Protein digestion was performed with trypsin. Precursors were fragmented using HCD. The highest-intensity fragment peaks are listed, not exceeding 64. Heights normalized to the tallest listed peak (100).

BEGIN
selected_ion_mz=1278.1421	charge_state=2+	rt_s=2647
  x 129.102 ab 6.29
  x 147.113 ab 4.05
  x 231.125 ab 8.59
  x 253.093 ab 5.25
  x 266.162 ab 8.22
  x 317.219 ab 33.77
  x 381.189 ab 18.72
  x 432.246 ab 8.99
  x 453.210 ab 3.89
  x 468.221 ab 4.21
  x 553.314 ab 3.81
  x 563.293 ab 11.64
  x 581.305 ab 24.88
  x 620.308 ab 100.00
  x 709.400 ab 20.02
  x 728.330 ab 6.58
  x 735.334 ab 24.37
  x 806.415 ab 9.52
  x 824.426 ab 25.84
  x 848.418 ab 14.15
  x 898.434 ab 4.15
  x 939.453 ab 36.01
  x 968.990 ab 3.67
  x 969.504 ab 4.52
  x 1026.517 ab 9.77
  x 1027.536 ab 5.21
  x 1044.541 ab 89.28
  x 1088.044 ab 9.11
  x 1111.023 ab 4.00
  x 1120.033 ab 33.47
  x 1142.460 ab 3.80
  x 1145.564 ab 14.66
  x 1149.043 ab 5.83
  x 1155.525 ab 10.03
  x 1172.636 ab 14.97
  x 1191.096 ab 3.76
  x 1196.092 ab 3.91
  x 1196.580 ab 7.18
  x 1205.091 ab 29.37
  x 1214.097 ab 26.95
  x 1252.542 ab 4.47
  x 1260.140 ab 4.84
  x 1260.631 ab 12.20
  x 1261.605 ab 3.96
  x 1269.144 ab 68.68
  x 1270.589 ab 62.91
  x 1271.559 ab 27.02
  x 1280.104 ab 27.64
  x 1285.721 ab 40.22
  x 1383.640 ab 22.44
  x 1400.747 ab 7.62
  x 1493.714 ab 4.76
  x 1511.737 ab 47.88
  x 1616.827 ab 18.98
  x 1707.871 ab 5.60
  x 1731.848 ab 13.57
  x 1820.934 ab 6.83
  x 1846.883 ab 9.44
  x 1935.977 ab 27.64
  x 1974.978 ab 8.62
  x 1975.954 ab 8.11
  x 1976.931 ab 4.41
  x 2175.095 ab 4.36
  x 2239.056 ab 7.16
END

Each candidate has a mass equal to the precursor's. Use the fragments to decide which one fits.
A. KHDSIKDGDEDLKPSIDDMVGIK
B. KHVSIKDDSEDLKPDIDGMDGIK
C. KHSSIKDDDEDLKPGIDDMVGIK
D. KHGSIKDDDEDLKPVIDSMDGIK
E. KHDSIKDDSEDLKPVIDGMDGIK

Chosen: E (KHDSIKDDSEDLKPVIDGMDGIK). b and y ions matched: 19 for A, 16 for B, 16 for C, 10 for D and 34 for E.

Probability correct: 0.99
Ions assigned: 620.31: y6+ | 1044.54: y10+ | 1269.14: precursor-H2O++ | 1511.74: b13+ | 1285.72: y12+ | 939.45: b8+ | 317.22: y3+ | 1120.03: b20++ | 1205.09: b22++ | 1935.98: b17+ | 1214.10: y22++ | 824.43: b7+ | 581.31: b5+ | 735.33: y7+ | 1383.64: b12+ | 709.40: b6+ | 1616.83: y15+ | 381.19: b3+ | 1172.64: y11+ | 1145.56: y21++ | 848.42: y8+ | 1731.85: y16+ | 1155.53: b10+ | 806.42: b7-H2O+ | 1846.88: y17+ | 1088.04: y20++ | 432.25: y4+ | 1974.98: y18+ | 266.16: b2+ | 1975.95: b18-NH3+ | 1400.75: y13+ | 1196.58: b22-NH3++ | 2239.06: b20+ | 1820.93: b16+ | 129.10: y1-H2O+ | 1707.87: b15+ | 253.09: internal-HD | 1493.71: b13-H2O+ | 1252.54: b11-H2O+ | 2175.10: y20+ | 468.22: b4+ | 147.11: y1+ | 1111.02: b20-H2O++ | 453.21: internal-HDSI | 553.31: a5+